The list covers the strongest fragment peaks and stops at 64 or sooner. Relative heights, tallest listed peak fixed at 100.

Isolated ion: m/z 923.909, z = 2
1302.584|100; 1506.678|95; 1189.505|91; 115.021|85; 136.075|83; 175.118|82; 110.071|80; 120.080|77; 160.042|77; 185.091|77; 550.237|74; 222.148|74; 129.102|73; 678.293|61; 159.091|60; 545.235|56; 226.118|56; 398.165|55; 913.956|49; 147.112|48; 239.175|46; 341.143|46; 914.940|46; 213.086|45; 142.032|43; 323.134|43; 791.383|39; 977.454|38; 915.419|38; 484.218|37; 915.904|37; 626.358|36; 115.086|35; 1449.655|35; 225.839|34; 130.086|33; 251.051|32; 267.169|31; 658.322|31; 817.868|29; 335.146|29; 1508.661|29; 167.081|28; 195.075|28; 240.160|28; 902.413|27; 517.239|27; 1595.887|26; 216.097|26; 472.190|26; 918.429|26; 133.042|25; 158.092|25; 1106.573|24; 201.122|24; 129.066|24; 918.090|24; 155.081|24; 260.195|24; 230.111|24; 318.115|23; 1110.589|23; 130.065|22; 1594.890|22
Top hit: DPQGFIN[Ammonia-loss]DWLQSQC[Carbamidomethyl]R
Assignment confidence: 75%
Competing matches: none
Peak annotations:
175.118,y1
335.146,y2
550.237,y4
678.293,y5
791.383,y6
977.454,y7
1189.505,y9
1302.584,y10
1449.655,y11
1506.678,y12
817.868,y13^2
213.086,b2
341.143,b3
398.165,b4
545.235,b5
658.322,b6
158.092,y1-NH3
195.075,b2-H2O
323.134,b3-H2O
185.091,a2
517.239,a5
216.097,internal QS
226.118,internal PQ
120.080,Imm-F
133.042,Imm-C(cam)
159.091,Imm-W

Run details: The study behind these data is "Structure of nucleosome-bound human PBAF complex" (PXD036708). The biological material was derived from Homo sapiens. Sample conditions: strain: Expi293F; material: purified recombinant PBAF complex bound to acetylated nucleosome; treatment: DSS cross-linking with ADP-BeF3. The protease here was trypsin. The peptide ions were fragmented by HCD; the mass spectrometer was Q Exactive.